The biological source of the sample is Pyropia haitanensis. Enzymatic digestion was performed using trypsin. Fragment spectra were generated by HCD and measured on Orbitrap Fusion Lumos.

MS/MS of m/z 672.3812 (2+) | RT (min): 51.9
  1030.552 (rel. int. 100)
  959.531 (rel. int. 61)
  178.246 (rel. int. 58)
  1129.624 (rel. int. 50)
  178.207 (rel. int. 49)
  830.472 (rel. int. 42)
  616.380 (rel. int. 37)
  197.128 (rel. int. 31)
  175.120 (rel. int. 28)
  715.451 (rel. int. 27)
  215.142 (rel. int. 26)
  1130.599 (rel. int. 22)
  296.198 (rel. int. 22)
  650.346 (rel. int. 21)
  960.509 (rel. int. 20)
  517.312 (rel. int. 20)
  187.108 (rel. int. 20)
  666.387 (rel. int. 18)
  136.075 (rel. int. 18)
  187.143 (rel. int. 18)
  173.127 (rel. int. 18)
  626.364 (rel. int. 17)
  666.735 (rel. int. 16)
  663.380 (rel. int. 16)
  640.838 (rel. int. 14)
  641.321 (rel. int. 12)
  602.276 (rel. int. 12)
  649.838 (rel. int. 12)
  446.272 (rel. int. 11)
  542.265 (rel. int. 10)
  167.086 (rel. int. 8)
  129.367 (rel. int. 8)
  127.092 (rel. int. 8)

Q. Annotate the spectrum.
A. y1 +R at 175.120, y4 +SLA at 446.272, y5 +A at 517.312, y6 +V at 616.380, y7 +V at 715.451, y8 +D at 830.472, y9 +E at 959.531, y10 +A at 1030.552, y11 +V at 1129.624, b2 +IT at 215.142, b2-H2O at 197.128, b3-H2O at 296.198, a2 at 187.143, prec-H2O++ at 663.380

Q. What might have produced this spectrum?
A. ITVAEDVVASLAR (confident, 99%)

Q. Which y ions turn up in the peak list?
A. y1, y4, y5, y6, y7, y8, y9, y10 and y11.

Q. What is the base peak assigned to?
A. The ion observed at m/z 1030.552 is y10. It represents the last 10 residues (AEDVVASLAR), charge 1+.